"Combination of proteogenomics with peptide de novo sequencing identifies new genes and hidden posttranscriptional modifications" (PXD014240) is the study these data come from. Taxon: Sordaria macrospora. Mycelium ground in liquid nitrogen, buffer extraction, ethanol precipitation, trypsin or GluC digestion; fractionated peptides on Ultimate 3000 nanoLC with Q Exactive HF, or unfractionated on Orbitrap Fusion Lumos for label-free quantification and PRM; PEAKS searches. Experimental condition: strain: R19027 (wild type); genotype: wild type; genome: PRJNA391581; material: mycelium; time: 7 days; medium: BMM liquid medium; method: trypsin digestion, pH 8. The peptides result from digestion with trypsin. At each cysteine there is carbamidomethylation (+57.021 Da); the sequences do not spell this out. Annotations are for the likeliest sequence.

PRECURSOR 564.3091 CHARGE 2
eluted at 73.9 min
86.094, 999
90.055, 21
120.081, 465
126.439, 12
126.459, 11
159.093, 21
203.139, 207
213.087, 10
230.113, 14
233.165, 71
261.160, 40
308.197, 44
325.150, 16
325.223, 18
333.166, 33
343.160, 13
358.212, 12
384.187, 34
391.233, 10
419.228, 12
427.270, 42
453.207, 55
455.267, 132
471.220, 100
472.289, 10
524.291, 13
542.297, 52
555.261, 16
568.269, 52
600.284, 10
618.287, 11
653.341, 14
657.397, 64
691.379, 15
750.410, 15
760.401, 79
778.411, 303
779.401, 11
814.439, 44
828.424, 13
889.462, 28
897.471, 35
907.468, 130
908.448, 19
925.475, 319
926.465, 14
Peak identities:
90.06 → y(1) +A
203.14 → y(2) +I
657.40 → y(6)
343.16 → b(4)
471.22 → b(5) +Q
568.27 → b(6) +P
778.41 → b(8) +PL
925.48 → b(9) +F
325.15 → b(4)-18
453.21 → b(5)-18
760.40 → b(8)-18
907.47 → b(9)-18
908.45 → b(9)-17
750.41 → a(8)
230.11 → int. TQ
233.17 → int. LF-28
261.16 → int. LF
308.20 → int. PPL
358.21 → int. PLF
384.19 → int. PGTQ
455.27 → int. PPLF
120.08 → imm(F)
Match: SPGTQPPLFIA
Probability: 99%
Other contenders: none found
Calculated monoisotopic mass: 1126.6023 Da | Intensity explained: 60% | Bonds covered: 6 of 10 | Specificity: one end was not made by the enzyme | Stretches of unproven order: S1-T4, P7-L8